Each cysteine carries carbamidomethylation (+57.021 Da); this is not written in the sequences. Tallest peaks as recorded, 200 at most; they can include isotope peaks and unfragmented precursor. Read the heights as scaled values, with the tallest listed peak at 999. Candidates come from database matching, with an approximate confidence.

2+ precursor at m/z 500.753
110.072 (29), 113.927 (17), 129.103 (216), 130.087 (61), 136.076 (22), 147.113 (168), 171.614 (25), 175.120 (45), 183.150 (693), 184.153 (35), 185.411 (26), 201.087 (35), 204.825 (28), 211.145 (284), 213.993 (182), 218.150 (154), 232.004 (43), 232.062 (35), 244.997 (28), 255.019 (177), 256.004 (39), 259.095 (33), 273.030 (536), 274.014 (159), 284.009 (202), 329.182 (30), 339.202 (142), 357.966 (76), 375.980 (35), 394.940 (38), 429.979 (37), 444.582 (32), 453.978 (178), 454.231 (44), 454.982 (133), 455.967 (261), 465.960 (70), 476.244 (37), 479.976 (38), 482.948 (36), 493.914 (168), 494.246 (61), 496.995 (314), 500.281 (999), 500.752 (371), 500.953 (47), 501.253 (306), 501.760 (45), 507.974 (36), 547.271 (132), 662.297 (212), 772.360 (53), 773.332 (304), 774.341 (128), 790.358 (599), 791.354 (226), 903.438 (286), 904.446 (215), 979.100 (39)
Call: PLQDAEEAK
Reliability: 0.99
Other possibilities: nothing close
Calculated mass: 999.4873 Da
Matched intensity: 50%
Organism: Homo sapiens
Peak annotations:
mz,ion
147.11,y1
218.15,y2
476.24,y4
547.27,y5
662.30,y6
790.36,y7
903.44,y8
211.15,b2
339.20,b3
454.23,b4
129.10,y1-H2O
130.09,y1-NH3
329.18,y3-H2O
772.36,y7-H2O
773.33,y7-NH3
183.15,a2
500.75,precursor++
201.09,int. AE
259.10,int. EE
184.15,a2 13C
501.25,precursor++ 13C
774.34,y7-NH3 13C
904.45,y8 13C

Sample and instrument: Sample from Homo sapiens. Precursors were fragmented using HCD.